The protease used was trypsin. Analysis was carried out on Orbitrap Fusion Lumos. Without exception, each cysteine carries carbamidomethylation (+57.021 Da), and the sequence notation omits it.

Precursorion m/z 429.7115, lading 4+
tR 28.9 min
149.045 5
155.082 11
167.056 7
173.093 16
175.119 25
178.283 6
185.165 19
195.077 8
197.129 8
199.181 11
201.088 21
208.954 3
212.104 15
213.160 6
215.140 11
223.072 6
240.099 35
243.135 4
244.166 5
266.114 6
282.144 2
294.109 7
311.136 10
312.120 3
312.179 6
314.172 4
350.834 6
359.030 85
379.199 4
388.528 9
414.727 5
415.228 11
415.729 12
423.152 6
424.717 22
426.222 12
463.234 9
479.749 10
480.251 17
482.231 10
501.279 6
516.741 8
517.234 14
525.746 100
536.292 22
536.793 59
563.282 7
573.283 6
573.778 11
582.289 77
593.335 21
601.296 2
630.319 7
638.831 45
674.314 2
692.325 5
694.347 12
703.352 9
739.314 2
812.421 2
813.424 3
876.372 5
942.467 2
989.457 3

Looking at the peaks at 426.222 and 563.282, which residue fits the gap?
Gap of 137.060 observed, consistent with residue mass 137.059 for histidine (H).

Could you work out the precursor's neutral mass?
1714.817 Da. Working: subtract the proton mass 1.00728 from the m/z, then multiply by 4.

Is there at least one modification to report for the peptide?
Yes. Modification entry: cyclisation to pyroglutamate on the N-terminus.

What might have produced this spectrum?
(pyro)-QQAELLSDREHNHR - 99%

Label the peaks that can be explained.
int AE-CO at 173.093; y1 at 175.119; int AE at 201.088; a2 at 212.104; int EL-CO at 215.140; b2-NH3 at 223.072; b2 at 240.099; int EL at 243.135; y4²⁺ at 282.144; b3-NH3 at 294.109; b3 at 311.136; y2 at 312.179; int AEL at 314.172; y8³⁺ at 350.834; y9³⁺ at 388.528; b4-NH3 at 423.152; y6²⁺ at 424.717; y3 at 426.222; y7²⁺ at 482.231; y8-H2O²⁺ at 516.741; y8-NH3²⁺ at 517.234; y8²⁺ at 525.746; y4 at 563.282; y9-H2O²⁺ at 573.283; y9-NH3²⁺ at 573.778; y9²⁺ at 582.289; y10-NH3²⁺ at 630.319; y10²⁺ at 638.831; y5-H2O at 674.314; y5 at 692.325; y11-H2O²⁺ at 694.347; y11²⁺ at 703.352

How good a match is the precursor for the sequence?
The theoretical m/z is 429.7107, which gives an error of +1.9 ppm.

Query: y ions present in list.
y1, y2, y3, y4, y5, y6, y7, y8, y9, y10 and y11.